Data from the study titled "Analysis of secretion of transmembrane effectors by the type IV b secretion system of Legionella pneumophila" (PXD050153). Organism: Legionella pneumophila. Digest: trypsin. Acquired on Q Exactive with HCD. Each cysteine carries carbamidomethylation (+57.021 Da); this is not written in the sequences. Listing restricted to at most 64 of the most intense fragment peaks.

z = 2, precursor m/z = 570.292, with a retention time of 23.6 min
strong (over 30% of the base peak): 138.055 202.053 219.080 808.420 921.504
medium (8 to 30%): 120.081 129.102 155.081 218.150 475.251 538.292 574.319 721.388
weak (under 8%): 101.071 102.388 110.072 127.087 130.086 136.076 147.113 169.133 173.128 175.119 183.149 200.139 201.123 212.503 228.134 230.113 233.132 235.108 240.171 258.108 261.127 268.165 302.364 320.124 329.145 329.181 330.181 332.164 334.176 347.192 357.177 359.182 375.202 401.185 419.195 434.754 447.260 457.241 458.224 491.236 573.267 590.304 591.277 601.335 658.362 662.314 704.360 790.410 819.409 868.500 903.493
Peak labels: 101.071 is imm. Q, 120.081 is imm. F, 129.102 is y1-H2O, 130.086 is y1-NH3, 147.113 is y1, 155.081 is b2-CH4SO, 200.139 is y2-H2O, 201.123 is y2-NH3, 218.150 is y2, 219.080 is b2, 228.134 is internal-VQ, 230.113 is internal-QE-CO, 233.132 is internal-M[Oxidation]L-CO, 235.108 is internal-SF, 258.108 is internal-QE, 261.127 is internal-M[Oxidation]L, 268.165 is b3-CH4SO, 329.145 is internal-QEA, 329.181 is y3-H2O, 332.164 is b3, 334.176 is internal-SFV, 347.192 is y3, 357.177 is internal-VQE, 375.202 is internal-FVQ, 401.185 is b4-H2O, 419.195 is b4, 447.260 is internal-LSFV, 457.241 is y4-H2O, 458.224 is y4-NH3, 475.251 is y4, 538.292 is precursor-CH4SO++, 574.319 is y5, 601.335 is b6-CH4SO, 704.360 is y6-NH3, 721.388 is y6, 790.410 is y7-H2O, 808.420 is y7, 903.493 is y8-H2O, 921.504 is y8
Assignment: AM[Oxidation]LSFVQEAK
Estimated confidence: 0.99
Close rivals: none
Modified residues: oxidation on M2 | Chemical formula: C50H82N12O16S | Bond coverage: 8 of 9